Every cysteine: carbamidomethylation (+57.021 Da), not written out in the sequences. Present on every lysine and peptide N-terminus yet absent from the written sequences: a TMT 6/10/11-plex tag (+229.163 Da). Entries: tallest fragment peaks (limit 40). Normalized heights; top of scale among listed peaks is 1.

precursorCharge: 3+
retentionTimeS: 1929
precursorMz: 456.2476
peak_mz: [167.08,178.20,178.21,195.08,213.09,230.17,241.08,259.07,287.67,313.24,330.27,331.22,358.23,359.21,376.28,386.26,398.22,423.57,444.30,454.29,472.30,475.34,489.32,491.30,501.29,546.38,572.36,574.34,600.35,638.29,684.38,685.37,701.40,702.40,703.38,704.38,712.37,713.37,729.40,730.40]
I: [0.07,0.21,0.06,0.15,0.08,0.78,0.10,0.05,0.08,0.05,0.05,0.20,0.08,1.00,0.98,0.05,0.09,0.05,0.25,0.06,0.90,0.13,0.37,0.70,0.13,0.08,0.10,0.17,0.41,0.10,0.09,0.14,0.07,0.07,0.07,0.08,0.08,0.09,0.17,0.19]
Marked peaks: 376.28: y1 +K | 491.30: y2 +D | 359.21: b1 +E | 472.30: b2 +L | 600.35: b3 +Q | 729.40: b4 +E | 574.34: y3-CH4SO | 703.38: y4-CH4SO | 454.29: b2-H2O | 712.37: b4-NH3 | 331.22: a1 | 444.30: a2 | 572.36: a3 | 701.40: a4 | 230.17: intact tag
Best candidate: ELQEM(ox)DK
Confidence in the match: firm
Modified residues: oxidation on M5
Elemental formula: C52[13C]8H101N11[15N]2O20S
Monoisotopic mass: 1365.7216 Da
Mass error: -0.4 ppm
Matched intensity: 69%
Backbone bonds with an ion: 6 of 6
Source protein: Rho GDP-dissociation inhibitor 2 (Arhgdib, Q61599)
Location: 33-39
Taxon: Mus musculus
Observed mass: 1365.721 Da

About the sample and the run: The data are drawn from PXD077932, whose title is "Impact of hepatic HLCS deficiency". Sample species: Mus musculus. Experimental condition: run type: fraction series; material: liver; genotype: Hlcs floxed; time: 24 h fasted; tmt mix: eGFP-injected control and iCre-injected Hlcs liver knockout; fraction: 23. enzyme=trypsin. The measurements used Orbitrap Fusion Lumos as the mass spectrometer and HCD for fragmentation.